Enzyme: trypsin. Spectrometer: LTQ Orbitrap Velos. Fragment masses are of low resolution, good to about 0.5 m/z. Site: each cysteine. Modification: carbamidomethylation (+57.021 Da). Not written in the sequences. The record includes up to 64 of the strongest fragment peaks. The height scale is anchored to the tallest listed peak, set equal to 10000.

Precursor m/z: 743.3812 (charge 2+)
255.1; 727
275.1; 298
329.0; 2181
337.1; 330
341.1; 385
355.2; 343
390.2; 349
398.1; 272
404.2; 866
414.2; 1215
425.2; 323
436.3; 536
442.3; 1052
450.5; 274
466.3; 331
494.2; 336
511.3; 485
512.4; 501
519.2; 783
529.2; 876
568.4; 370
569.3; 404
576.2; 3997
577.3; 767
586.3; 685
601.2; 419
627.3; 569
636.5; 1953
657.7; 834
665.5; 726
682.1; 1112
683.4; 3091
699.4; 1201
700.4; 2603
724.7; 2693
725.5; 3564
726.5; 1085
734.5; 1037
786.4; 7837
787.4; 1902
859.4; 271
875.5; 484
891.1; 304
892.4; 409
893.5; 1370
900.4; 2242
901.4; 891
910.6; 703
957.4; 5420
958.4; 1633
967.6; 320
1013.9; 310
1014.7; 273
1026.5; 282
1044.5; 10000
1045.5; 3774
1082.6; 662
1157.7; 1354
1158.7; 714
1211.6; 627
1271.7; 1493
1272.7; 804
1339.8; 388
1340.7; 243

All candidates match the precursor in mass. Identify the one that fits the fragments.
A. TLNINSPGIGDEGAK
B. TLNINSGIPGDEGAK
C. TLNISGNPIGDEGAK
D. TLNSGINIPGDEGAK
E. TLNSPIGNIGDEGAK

(C)
Totals of matched b and y ions: 15 for A, 18 for B, 22 for C, 20 for D and 14 for E.

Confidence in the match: confident
Annotation: y3 at 275.1, y4 at 404.2, y5 at 519.2, y6 at 576.2, y8 at 786.4, y9 at 900.4, y10 at 957.4, y11 at 1044.5, y12 at 1157.7, y13 at 1271.7, y13²⁺ at 636.5, b3 at 329.0, b4 at 442.3, b5 at 529.2, b6 at 586.3, b7 at 700.4, b9 at 910.6, b10 at 967.6, b11 at 1082.6, b12 at 1211.6, b14 at 1339.8, y11-H2O at 1026.5, y13-H2O²⁺ at 627.3, b4-NH3 at 425.2, b5-H2O at 511.3, b5-NH3 at 512.4, b6-H2O at 568.4, b6-NH3 at 569.3, b7-NH3 at 683.4, b9-NH3 at 893.5, a4 at 414.2, p-H2O²⁺ at 734.5, y6 M+1 at 577.3, y8 M+1 at 787.4, y9 M+1 at 901.4, y10 M+1 at 958.4, y11 M+1 at 1045.5, y12 M+1 at 1158.7, y13 M+1 at 1272.7, b14 M+1 at 1340.7